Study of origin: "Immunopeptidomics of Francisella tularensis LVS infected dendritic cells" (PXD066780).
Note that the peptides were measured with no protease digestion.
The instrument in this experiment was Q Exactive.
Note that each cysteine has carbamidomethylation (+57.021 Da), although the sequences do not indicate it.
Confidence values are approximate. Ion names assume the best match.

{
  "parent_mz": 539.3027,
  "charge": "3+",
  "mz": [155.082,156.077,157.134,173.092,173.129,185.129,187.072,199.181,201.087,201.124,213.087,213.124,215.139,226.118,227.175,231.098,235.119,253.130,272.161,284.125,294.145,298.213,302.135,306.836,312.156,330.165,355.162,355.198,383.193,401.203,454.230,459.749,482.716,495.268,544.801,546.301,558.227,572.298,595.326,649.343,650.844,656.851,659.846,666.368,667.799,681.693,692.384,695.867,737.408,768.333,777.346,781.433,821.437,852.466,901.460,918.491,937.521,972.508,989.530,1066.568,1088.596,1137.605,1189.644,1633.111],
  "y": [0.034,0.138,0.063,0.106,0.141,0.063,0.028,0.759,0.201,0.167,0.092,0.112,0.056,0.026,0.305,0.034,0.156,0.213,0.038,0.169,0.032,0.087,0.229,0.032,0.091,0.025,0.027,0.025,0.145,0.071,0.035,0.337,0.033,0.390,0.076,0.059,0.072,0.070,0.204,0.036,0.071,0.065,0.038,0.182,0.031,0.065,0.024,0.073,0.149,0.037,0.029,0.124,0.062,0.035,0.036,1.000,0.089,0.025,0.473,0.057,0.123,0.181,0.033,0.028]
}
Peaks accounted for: 156.077: y1; 157.134: internal-LA-CO; 173.092: internal-AE-CO; 173.129: internal-TV-CO; 185.129: internal-LA; 199.181: a2; 201.087: internal-AE; 201.124: internal-TV; 213.087: internal-ET-H2O; 227.175: b2; 231.098: internal-ET; 235.119: y2-H2O; 253.130: y2; 272.161: internal-TVA; 284.125: internal-AET-H2O; 298.213: b3; 302.135: internal-AET; 312.156: internal-ETV-H2O; 330.165: internal-ETV; 401.203: internal-AETV; 459.749: y9 2+; 495.268: y10 2+; 544.801: y11 2+; 595.326: y12 2+; 650.844: y13-H2O 2+; 659.846: y13 2+; 821.437: y8; 901.460: y9-NH3; 918.491: y9; 972.508: y10-NH3; 989.530: y10; 1088.596: y11; 1189.644: y12
Candidates, best first:
- LLAETVAPAVRGANPH (prob. 99%)
PTMs: none
Molecular formula: C71H118N22O21
Calculated mass: 1614.8842 Da
Error: +1.3 ppm
Intensity explained: 75%
Bonds covered: 9 of 15
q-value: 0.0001
Source protein: Extended synaptotagmin-1 (Esyt1, Q3U7R1)
Taxon: Mus musculus
Precursor neutral mass: 1614.886 Da